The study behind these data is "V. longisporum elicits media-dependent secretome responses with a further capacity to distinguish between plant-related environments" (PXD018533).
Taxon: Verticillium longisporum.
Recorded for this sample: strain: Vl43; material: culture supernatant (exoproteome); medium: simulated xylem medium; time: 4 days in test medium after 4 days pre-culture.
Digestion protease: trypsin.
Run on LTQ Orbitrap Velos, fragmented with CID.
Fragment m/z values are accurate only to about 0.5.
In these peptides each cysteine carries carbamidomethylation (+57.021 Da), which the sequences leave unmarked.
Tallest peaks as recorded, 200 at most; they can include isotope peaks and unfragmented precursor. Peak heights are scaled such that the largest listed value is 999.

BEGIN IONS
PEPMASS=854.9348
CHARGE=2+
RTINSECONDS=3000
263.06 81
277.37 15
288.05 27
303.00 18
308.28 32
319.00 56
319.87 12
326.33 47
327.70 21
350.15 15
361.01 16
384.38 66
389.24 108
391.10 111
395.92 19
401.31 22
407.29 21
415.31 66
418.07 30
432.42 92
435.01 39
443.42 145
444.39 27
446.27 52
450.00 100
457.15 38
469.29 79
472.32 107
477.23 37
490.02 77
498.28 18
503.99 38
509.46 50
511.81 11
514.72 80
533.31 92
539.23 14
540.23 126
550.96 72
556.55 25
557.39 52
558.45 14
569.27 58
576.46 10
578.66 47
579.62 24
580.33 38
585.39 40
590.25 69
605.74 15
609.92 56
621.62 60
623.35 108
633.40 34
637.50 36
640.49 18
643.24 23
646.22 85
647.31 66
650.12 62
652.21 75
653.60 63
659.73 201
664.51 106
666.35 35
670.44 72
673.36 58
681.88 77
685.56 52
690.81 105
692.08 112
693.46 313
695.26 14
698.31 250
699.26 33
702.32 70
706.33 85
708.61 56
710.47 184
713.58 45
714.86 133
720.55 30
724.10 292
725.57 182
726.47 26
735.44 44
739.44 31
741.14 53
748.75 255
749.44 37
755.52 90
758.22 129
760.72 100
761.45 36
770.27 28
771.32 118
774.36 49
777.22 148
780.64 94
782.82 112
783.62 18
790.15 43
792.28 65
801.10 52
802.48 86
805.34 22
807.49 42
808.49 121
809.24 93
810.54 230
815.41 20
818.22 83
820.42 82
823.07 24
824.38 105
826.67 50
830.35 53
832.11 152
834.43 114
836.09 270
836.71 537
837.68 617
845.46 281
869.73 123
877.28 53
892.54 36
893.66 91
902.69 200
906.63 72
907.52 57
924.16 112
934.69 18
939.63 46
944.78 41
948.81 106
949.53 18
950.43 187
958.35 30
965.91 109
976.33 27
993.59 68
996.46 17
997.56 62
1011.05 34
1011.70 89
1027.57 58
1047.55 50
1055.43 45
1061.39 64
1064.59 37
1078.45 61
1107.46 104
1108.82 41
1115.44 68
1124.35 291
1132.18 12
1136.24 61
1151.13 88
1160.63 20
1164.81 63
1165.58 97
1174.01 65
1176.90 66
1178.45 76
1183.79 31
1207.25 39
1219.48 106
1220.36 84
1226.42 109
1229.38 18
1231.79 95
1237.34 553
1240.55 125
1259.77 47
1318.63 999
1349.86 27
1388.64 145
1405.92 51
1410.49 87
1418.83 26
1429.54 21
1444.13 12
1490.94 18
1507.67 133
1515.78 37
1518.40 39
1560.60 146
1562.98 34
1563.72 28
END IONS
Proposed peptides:
#1 VYQPCLAEYLPEVK | 99%
Precursor error: +0.5 ppm | Intensity explained: 17% | Neutral mass: 1707.855 Da | Order not fixed by the main ion series: V1-Y2, P4-C5, L6-A7, E8-Y9, P11-K14
Fragment ions: y11 1318.63, b10 1237.34, b9 1124.35, y11 2+ 659.73, b7 832.11, b3 391.10, y4 472.32, b10-H2O 1219.48, b10-H2O iso1 1220.36, b2 263.06, y9 1061.39, y7 877.28, y12-NH3 1429.54